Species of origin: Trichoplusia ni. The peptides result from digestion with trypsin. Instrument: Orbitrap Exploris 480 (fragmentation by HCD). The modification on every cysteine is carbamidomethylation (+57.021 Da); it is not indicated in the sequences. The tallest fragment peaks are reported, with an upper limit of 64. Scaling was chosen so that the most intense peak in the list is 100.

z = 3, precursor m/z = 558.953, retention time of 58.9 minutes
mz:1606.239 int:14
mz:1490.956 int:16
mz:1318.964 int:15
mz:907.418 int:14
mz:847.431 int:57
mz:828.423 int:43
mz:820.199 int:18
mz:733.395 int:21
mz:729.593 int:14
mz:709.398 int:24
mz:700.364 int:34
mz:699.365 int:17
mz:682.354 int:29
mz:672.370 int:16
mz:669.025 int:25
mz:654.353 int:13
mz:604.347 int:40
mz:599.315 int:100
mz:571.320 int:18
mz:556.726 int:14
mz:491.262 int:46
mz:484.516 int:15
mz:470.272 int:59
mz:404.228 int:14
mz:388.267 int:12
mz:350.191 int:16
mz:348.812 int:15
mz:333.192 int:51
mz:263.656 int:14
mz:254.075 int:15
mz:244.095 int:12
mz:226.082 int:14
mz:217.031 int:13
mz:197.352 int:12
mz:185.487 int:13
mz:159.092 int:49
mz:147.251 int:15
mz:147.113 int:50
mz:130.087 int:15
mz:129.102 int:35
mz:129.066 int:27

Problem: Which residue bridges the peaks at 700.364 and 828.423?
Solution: Gap of 128.059 observed, consistent with residue mass 128.059 for glutamine (Q).

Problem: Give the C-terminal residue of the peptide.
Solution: That is lysine (K).

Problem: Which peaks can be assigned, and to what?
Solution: y1-H2O+ = 129.102, y1-NH3+ = 130.087, y1+ = 147.113, Imm-W = 159.092, int(NE-H2O) = 226.082, int(NE) = 244.095, y2+ = 333.192, y3+ = 404.228, b4+ = 470.272, y4+ = 491.262, a5+ = 571.320, b5+ = 599.315, y5+ = 604.347, a6+ = 672.370, b6-H2O+ = 682.354, b6+ = 700.364, y6+ = 733.395, b7+ = 828.423, y7+ = 847.431

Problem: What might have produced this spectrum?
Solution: ARLEETQNELSAWK
Posterior probability: 99%

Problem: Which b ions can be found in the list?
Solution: b4, b5, b6 and b7.

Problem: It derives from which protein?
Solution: Pre-mRNA-splicing regulator female-lethal(2)D (LOC113505526, A0A7E5WU53), residues 146 to 159.

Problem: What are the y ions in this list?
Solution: y1, y2, y3, y4, y5, y6 and y7.

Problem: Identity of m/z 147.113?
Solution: m/z 147.113 is identified as y1+, representing the last residue (K), charge 1+.